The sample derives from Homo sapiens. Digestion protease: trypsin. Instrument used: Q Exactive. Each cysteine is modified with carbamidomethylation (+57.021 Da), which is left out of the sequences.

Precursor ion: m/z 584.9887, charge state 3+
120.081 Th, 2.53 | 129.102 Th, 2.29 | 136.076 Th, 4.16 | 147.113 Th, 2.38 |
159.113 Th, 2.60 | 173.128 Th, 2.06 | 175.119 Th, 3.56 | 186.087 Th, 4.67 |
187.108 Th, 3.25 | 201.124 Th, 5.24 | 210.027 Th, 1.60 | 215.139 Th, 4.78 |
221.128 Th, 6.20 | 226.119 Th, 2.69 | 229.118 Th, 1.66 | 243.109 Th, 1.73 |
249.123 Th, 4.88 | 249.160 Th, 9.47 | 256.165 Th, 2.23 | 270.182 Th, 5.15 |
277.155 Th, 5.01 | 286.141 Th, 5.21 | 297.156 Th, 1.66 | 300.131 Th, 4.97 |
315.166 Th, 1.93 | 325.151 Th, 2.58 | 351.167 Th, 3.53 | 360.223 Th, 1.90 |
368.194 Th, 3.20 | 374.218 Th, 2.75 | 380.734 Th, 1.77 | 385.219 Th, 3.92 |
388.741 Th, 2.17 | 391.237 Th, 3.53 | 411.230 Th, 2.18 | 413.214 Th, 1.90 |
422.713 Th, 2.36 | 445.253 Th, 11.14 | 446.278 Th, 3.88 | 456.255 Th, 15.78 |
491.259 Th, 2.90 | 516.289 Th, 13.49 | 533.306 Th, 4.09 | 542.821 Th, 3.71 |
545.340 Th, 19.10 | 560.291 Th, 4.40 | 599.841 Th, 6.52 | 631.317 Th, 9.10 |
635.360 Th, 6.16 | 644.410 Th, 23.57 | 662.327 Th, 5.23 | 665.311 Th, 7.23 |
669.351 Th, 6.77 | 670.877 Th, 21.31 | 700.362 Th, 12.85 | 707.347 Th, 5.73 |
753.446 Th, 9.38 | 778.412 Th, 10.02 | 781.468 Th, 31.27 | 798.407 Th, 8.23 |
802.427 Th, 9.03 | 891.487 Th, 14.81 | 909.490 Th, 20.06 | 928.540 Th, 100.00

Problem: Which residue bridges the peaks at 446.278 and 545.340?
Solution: Gap of 99.062 observed, consistent with residue mass 99.068 for valine (V).

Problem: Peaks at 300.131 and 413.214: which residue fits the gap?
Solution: Gap of 113.083 observed, consistent with residue mass 113.084 for leucine or isoleucine (L/I).

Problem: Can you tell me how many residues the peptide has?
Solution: Its length is 17 residues.

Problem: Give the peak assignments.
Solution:
928.540  y8
781.468  y7
644.410  y6
670.877  y13^2+
545.340  y5
456.255  y8-NH3^2+
599.841  y11^2+
635.360  y12^2+
201.124  internal VT
300.131  b3
186.087  b2
385.219  a4
446.278  y4
542.821  y10^2+
175.119  y1
391.237  y7^2+
120.081  F immonium
256.165  internal IAA
173.128  internal VT-CO
413.214  b4
243.109  internal ANG

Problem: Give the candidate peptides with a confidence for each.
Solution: ANNIAANGVFHVVTGLR
Assignment confidence: 99%
Alternatives: -

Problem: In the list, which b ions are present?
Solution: b2, b3 and b4.

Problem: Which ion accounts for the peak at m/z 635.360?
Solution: Assignment for m/z 635.360: y12^2+, i.e. the last 12 residues (ANGVFHVVTGLR), charge 2+.